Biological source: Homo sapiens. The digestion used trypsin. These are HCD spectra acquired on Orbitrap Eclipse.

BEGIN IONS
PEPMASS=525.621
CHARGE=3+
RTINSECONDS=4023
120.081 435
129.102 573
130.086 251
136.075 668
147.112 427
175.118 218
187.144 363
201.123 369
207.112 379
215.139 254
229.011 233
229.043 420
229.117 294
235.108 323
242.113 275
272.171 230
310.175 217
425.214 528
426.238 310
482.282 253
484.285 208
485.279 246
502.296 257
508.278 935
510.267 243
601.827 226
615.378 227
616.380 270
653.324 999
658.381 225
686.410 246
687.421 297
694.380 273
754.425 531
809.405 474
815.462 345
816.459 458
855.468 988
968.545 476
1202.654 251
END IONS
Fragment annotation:
mz,ion
129.102,y1-H2O+
130.086,y1-NH3+
136.075,imm Y
147.112,y1+
201.123,y2-NH3+
242.113,b3-H2O+
426.238,y4+
601.827,y11++
658.381,y12++
754.425,y7+
855.468,y8+
968.545,y9+
1202.654,y11+
First choice: ASTIAYLTSQLHAAK
P(correct): 0.99
Mods: none
Formula: C70H115N19O22
Matched intensity: 37%
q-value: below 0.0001
Source protein: Coiled-coil domain-containing protein 92 (CCDC92, Q53HC0)
Location: 152-166
Species: Homo sapiens
Observed mass: 1573.841 Da
Stretches of unproven order: A1-T3, A5-Y6, S9-L11, H12-A14
Probable second peptide in the scan: HSSLIDIDSVPTYK, charge 3, m/z 525.61; its peaks: y2+ 310.175, b4+ 425.214, y4+ 508.278, b6+ 653.324, y6+ 694.380, y7+ 809.405